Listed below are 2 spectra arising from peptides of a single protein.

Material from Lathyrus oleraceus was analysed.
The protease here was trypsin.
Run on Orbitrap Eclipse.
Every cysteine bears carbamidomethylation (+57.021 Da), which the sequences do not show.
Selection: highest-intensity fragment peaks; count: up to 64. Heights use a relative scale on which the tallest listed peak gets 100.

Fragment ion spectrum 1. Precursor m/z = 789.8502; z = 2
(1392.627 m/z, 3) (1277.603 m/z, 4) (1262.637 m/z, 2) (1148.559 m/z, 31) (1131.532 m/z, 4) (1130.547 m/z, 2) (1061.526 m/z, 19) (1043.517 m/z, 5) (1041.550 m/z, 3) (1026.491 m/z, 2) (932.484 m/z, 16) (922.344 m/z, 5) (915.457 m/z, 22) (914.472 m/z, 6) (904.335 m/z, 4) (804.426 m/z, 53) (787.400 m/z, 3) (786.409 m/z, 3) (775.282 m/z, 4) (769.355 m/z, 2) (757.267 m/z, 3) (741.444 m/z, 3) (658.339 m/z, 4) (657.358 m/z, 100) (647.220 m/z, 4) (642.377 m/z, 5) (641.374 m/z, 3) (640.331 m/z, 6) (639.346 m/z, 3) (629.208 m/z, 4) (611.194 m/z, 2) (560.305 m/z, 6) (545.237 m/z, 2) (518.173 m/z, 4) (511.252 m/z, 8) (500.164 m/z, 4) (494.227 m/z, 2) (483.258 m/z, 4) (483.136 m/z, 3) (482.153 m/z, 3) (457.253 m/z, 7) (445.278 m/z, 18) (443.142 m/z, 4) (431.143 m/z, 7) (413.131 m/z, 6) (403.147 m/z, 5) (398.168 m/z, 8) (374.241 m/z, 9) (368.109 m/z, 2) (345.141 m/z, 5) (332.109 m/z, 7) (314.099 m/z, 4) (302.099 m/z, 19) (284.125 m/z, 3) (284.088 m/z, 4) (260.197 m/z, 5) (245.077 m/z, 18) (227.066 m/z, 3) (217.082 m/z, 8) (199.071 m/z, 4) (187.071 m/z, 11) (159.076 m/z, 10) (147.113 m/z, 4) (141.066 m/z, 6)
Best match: GEDESEQFPDANLK (prob. 99%)
Labelled peaks:
m/z 147.113: y1
m/z 159.076: a2
m/z 187.071: b2
m/z 199.071: int. ES-H2O
m/z 217.082: int. ES
m/z 227.066: int. ED-H2O
m/z 245.077: int. ED
m/z 260.197: y2
m/z 284.088: b3-H2O
m/z 284.125: int. PDA
m/z 302.099: b3
m/z 314.099: int. DES-H2O
m/z 332.109: int. DES
m/z 345.141: int. SEQ
m/z 374.241: y3
m/z 398.168: int. PDAN
m/z 403.147: a4
m/z 413.131: b4-H2O
m/z 431.143: b4
m/z 445.278: y4
m/z 500.164: b5-H2O
m/z 511.252: int. PDANL
m/z 518.173: b5
m/z 560.305: y5
m/z 629.208: b6-H2O
m/z 639.346: y6-H2O
m/z 640.331: y6-NH3
m/z 647.220: b6
m/z 657.358: y6
m/z 757.267: b7-H2O
m/z 775.282: b7
m/z 786.409: y7-H2O
m/z 787.400: y7-NH3
m/z 804.426: y7
m/z 904.335: b8-H2O
m/z 914.472: y8-H2O
m/z 915.457: y8-NH3
m/z 922.344: b8
m/z 932.484: y8
m/z 1043.517: y9-H2O
m/z 1061.526: y9
m/z 1130.547: y10-H2O
m/z 1131.532: y10-NH3
m/z 1148.559: y10
m/z 1277.603: y11
m/z 1392.627: y12

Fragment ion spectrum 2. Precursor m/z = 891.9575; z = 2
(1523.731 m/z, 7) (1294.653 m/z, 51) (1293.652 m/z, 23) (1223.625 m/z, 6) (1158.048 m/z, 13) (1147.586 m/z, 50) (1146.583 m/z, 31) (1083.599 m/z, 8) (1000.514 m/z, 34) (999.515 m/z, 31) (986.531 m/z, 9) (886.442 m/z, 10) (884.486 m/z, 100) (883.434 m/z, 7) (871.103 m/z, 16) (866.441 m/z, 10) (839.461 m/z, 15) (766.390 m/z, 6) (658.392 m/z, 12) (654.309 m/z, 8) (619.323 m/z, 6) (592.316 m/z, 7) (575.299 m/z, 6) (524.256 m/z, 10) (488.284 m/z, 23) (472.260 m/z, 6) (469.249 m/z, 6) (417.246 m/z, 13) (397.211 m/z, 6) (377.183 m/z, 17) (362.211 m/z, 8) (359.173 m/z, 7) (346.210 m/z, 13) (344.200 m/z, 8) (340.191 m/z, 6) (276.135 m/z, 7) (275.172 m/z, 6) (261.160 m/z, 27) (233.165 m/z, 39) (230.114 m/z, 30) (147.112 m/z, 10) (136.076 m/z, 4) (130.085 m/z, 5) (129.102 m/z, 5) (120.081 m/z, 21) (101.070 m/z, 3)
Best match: IFTQFFDPEGIAAAQK (prob. 99%)
Labelled peaks:
m/z 101.070: imm Q
m/z 120.081: imm F
m/z 129.102: y1-H2O
m/z 130.085: y1-NH3
m/z 147.112: y1
m/z 230.114: int. TQ
m/z 233.165: a2
m/z 261.160: b2
m/z 275.172: y2
m/z 276.135: int. QF
m/z 344.200: b3-H2O
m/z 346.210: y3
m/z 359.173: int. FTQ-H2O
m/z 362.211: b3
m/z 377.183: int. FTQ
m/z 397.211: int. PEGI
m/z 417.246: y4
m/z 472.260: b4-H2O
m/z 488.284: y5
m/z 619.323: b5-H2O
m/z 658.392: y7
m/z 766.390: b6-H2O
m/z 884.486: y9
m/z 999.515: y10
m/z 1000.514: y10 13C
m/z 1146.583: y11
m/z 1293.652: y12

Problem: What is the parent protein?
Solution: Uncharacterized protein (KIW84_076220, A0A9D4VXI3, Pisum sativum).

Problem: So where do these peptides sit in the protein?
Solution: GEDESEQFPDANLK (17-30), IFTQFFDPEGIAAAQK (106-121).

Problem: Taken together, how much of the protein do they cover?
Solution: The peptides include 30 of the 135 residues of the protein (22%).